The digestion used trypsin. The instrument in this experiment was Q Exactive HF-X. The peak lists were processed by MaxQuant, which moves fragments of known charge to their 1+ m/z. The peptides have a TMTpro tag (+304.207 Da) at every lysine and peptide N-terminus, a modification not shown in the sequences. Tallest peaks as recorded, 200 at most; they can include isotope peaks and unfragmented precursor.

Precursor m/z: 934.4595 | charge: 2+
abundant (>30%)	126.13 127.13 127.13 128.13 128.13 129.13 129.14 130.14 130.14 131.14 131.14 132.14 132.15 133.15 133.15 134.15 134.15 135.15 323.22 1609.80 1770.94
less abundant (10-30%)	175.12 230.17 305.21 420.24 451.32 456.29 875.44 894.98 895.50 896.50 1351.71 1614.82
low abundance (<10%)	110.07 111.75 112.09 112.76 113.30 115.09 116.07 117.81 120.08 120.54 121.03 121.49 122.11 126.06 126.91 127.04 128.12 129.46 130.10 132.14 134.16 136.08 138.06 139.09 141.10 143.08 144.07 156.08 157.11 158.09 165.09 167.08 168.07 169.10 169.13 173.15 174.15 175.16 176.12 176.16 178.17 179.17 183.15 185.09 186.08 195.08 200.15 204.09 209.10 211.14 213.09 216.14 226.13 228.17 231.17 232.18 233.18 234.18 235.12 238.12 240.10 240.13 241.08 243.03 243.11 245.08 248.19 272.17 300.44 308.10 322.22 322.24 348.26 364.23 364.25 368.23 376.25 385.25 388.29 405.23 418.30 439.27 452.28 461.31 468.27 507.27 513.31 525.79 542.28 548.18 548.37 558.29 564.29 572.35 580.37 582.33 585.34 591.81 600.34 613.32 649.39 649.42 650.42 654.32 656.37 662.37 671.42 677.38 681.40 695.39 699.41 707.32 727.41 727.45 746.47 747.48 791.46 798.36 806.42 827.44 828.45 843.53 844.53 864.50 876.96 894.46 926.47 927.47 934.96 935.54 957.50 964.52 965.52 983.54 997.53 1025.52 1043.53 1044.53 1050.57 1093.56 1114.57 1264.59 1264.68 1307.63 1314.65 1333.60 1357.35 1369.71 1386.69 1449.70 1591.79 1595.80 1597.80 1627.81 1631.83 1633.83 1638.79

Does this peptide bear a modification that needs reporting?
Yes, specifically phosphorylation on S6.

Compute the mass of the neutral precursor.
1866.904 Da, from (m/z − 1.00728) × 2.

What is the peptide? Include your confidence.
#1 DSGLES[+79.9663]PAAAEAPLR	confident, 99%

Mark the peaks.
175.12 → y1+ +R
385.25 → y3+ +PL
456.29 → y4+ +A
585.34 → y5+ +E
656.37 → y6+ +A
727.41 → y7+ +A
895.50 → y9+ +PA
420.24 → b1+ +D
507.27 → b2+ +S
564.29 → b3+ +G
677.38 → b4+ +L
806.42 → b5+ +E
157.11 → y1-H2O+
158.09 → y1-NH3+
368.23 → y3-NH3+
439.27 → y4-NH3+
964.52 → y10-H3PO4+
1093.56 → y11-H3PO4+
875.44 → b6-H3PO4+
1043.53 → b8-H3PO4+
1114.57 → b9-H3PO4+
1314.65 → b11-H3PO4+
649.39 → a4+
240.13 → internal-PAA
112.09 → imm. R-NH3
305.21 → tag ion
126.13 → reporter
127.13 → reporter
127.13 → reporter
128.12 → reporter
128.13 → reporter
128.13 → reporter
129.13 → reporter
129.14 → reporter
130.14 → reporter
130.14 → reporter
131.14 → reporter
131.14 → reporter
132.14 → reporter
132.14 → reporter
132.15 → reporter
133.15 → reporter
133.15 → reporter
134.15 → reporter
134.15 → reporter
134.16 → reporter
135.15 → reporter
176.12 → y1+ isotope
1044.53 → b8-H3PO4+ isotope

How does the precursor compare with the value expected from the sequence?
The theoretical value, m/z 934.4597, yields a relative error of -0.2 ppm.